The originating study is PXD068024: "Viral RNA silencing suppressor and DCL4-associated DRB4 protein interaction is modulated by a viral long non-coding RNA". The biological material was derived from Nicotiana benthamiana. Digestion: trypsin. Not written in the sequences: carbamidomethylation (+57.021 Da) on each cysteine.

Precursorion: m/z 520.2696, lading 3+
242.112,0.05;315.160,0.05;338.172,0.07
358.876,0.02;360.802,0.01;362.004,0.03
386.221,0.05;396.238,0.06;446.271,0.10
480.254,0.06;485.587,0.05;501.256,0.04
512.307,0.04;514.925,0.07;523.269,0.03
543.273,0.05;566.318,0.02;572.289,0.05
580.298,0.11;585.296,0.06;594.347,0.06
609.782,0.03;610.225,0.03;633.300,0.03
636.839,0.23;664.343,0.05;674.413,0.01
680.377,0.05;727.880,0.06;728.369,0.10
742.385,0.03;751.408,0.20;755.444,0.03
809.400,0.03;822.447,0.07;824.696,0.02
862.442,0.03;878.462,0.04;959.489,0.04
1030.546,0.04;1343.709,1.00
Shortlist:
- SQALEAHAASFASLR (0.99)
Modifications: none
Chemical formula: C67H107N21O22
Calculated mass: 1557.7900 Da
Intensity explained: 60%
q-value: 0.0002
Precursor neutral mass: 1557.787 Da
Stretches of unproven order: S1-Q2, S10-F11, A12-R15
Fragment annotation:
446.271	y4
480.254	y9++
580.298	y11++
636.839	y12++
680.377	y6
727.880	y14-NH3++
751.408	y7
822.447	y8
1030.546	y10
1343.709	y13